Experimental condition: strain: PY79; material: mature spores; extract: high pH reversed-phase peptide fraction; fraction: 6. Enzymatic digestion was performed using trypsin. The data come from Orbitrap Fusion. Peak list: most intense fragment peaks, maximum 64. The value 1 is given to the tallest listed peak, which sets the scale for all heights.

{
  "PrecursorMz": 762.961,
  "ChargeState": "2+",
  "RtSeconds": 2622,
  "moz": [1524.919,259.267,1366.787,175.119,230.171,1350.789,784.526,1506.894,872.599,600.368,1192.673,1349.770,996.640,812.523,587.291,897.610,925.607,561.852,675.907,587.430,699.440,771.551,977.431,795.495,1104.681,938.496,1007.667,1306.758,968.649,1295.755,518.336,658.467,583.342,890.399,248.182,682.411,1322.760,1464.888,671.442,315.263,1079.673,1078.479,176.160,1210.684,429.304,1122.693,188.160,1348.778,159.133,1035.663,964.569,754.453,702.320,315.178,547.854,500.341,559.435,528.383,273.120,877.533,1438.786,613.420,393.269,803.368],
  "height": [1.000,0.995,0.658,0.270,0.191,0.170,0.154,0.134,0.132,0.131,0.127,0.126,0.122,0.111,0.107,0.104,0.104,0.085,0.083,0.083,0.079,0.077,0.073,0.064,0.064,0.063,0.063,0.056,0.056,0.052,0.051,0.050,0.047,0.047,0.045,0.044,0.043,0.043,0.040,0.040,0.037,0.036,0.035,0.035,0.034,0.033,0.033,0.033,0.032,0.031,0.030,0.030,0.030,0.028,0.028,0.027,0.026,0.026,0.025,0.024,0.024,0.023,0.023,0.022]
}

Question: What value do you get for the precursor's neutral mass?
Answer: The calculation (m/z − 1.00728) × 2 returns 1523.907 Da.

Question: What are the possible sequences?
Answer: {"(+229.16)-K(+229.16)ALTYSLDR": 0.99}

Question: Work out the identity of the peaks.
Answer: y1 175.119; whole tag 230.171; y2-NH3 273.120; b5++ 518.336; a1 559.435; b6++ 561.852; b1 587.430; b2 658.467; b8++ 675.907; precursor-NH3++ 754.453; b3 771.551; b4 872.599; y8 938.496; a5 1007.667; b5 1035.663; b6-H2O 1104.681; b6 1122.693; precursor 1524.919
Probably mixed in: (+229.16)-VRDVILAM(+15.99)TSSTDSQM(+15.99)NR (3+, m/z 762.39): b3 600.368; b4 699.440; b5 812.523; b6 925.607; b7 996.640